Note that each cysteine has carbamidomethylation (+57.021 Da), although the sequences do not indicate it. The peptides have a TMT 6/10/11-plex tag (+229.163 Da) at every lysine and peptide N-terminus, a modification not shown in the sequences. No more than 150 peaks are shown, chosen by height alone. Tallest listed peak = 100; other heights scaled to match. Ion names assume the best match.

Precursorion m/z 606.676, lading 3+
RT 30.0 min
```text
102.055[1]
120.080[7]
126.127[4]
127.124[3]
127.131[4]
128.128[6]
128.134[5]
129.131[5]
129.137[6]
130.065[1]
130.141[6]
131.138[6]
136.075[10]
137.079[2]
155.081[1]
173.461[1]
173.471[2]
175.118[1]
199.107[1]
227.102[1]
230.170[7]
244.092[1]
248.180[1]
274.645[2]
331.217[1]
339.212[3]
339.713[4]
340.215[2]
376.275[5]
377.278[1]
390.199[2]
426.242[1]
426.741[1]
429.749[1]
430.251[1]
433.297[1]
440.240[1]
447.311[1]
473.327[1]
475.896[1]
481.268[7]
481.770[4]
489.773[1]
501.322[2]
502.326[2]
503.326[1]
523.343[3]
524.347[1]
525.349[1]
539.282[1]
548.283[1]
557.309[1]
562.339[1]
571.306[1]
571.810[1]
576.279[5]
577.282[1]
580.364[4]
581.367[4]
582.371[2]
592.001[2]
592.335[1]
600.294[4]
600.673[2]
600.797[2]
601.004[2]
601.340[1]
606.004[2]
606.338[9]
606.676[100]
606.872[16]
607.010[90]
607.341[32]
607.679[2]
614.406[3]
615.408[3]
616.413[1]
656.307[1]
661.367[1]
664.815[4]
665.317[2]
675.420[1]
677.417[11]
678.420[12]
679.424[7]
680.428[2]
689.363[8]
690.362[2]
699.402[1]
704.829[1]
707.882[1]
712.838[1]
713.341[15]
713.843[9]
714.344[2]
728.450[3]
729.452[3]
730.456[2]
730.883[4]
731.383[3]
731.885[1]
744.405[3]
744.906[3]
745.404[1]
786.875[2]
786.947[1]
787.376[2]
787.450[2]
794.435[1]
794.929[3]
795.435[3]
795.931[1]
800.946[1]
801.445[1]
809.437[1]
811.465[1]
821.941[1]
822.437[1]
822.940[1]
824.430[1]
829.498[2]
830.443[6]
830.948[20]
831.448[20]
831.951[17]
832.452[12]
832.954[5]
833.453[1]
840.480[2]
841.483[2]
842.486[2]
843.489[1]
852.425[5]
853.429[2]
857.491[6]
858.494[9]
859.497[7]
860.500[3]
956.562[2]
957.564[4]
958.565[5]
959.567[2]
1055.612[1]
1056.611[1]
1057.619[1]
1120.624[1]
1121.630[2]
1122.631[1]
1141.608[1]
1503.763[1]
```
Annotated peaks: none
Top hit: unknown

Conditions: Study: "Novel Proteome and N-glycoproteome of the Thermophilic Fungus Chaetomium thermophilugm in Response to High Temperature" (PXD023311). Sample from Thermochaetoides thermophila. Sample conditions: strain: CGMCC 3.17990; material: mycelium; medium: CCM medium; time: 3 days growth; temperature: 30, 50 and 55 °C mixed in one TMT set; fraction: 17. Peptides were generated by digestion with trypsin. Fragment spectra were generated by HCD and measured on Q Exactive Plus.